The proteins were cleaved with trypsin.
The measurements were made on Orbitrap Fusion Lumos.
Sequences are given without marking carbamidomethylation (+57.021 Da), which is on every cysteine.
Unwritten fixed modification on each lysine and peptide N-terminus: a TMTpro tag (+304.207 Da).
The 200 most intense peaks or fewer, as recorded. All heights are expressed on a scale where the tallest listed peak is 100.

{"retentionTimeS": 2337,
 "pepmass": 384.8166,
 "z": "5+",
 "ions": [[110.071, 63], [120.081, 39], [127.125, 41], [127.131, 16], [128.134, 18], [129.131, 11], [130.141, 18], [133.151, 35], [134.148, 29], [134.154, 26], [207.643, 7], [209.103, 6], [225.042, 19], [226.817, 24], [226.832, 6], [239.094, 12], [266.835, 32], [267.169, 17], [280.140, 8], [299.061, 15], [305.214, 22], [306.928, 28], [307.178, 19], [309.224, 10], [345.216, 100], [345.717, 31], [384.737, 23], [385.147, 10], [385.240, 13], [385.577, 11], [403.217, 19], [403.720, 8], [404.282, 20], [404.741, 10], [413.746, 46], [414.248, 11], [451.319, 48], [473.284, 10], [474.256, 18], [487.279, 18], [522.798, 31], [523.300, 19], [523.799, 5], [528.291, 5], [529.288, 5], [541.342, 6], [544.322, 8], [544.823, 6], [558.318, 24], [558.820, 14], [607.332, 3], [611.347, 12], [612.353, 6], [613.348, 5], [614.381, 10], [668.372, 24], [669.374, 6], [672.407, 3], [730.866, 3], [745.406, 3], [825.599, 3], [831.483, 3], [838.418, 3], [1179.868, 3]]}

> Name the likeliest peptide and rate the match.
RLDHFAAHGCK, 0.99

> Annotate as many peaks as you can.
451.319 y1 | 611.347 y2 | 668.372 y3 | 403.217 y4²⁺ | 474.256 y6²⁺ | 345.216 b3²⁺ | 413.746 b4²⁺ | 487.279 b5²⁺ | 522.798 b6²⁺ | 558.318 b7²⁺ | 404.741 b4-H2O²⁺ | 209.103 int. AH | 280.140 int. AAH | 110.071 imm H | 120.081 imm F | 305.214 cleaved tag | 127.125 reporter ion | 127.131 reporter ion | 128.134 reporter ion | 129.131 reporter ion | 130.141 reporter ion | 133.151 reporter ion | 134.148 reporter ion | 134.154 reporter ion | 345.717 b3²⁺ isotope | 403.720 y4²⁺ isotope | 414.248 b4²⁺ isotope | 523.300 b6²⁺ isotope | 523.799 b6²⁺ 2nd isotope | 558.820 b7²⁺ isotope | 612.353 y2 isotope | 669.374 y3 isotope

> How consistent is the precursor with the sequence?
m/z (calc) = 384.8162; error = +1.1 ppm.